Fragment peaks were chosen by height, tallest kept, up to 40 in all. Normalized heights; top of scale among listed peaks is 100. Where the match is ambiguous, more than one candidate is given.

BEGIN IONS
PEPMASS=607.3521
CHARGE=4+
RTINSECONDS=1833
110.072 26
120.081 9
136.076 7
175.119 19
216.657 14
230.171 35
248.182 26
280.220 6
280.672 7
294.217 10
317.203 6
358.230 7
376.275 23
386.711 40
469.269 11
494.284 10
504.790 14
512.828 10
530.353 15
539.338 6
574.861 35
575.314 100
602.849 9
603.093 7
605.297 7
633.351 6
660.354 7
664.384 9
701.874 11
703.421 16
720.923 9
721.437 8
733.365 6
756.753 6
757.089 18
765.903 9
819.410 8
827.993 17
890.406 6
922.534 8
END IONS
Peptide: [TMT6plex]-SSRPDTLLSSEQPLRPGK[TMT6plex]
Reliability: 0.99
Mods: a TMT 6/10/11-plex tag on the N-terminus and a TMT 6/10/11-plex tag on K18 | Elemental formula: C99[13C]8H182N28[15N]2O33 | Calculated mass: 2425.3695 Da | Precursor mass error: +4.0 ppm | Residues the ladder does not order: S2-R3, P4-D5, T6-L7, S9-E11, P13-R15, P16-G17
Peak annotations:
230.171: intact tag
280.672: b3^2
317.203: b1
376.275: y1
386.711: b5^2
512.828: y7^2
530.353: y3
602.849: parent-H2O^4
603.093: parent-NH3^4
664.384: y10^2
701.874: b11^2
720.923: y11^2
765.903: b12^2
827.993: y13^2

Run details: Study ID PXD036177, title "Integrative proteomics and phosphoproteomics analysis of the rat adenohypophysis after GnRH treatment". Source organism: Rattus norvegicus. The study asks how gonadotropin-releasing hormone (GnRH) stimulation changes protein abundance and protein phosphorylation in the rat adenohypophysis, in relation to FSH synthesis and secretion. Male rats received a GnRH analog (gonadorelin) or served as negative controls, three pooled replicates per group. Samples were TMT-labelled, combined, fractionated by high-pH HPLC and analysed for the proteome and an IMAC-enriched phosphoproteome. Sample details: material: adenohypophysis; multiplexed conditions: negative control and GnRH (gonadorelin) treated. The digestion used trypsin. Instrument: Q Exactive HF (fragmentation by HCD).